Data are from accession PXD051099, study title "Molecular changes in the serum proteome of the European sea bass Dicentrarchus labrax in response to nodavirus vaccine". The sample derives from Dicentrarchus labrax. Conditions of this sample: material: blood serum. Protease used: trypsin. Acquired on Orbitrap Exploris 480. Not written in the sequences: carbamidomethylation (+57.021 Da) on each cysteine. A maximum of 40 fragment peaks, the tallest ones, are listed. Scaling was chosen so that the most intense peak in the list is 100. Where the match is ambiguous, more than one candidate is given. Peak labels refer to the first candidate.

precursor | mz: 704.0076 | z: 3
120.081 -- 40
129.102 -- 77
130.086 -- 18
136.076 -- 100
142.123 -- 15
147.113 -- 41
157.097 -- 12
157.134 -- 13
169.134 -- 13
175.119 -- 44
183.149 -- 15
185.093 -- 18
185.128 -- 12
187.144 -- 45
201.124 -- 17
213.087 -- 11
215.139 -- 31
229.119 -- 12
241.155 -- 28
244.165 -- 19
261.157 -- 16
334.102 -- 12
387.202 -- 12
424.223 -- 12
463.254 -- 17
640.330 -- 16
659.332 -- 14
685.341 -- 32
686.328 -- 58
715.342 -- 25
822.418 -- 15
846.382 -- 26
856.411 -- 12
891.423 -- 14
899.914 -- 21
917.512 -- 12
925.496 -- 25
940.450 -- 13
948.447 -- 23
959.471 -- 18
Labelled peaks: y1 (147.113) | y2 (261.157) | y3 (424.223) | y5 (715.342) | y6 (846.382) | y7 (959.471) | y14++ (856.411) | y15++ (899.914) | y16++ (948.447) | b2 (215.139) | y1-H2O (129.102) | y1-NH3 (130.086) | a2 (187.144) | PS-CO internal (157.097) | PS internal (185.093) | SL internal (201.124) | imm. Y (136.076)
Proposed sequence: ITPSLSSTNEVLMYQYNK, carrying a sodium ion in place of a proton (+21.982 Da) at an undetermined site (probable, 90%)
Taxon: Dicentrarchus labrax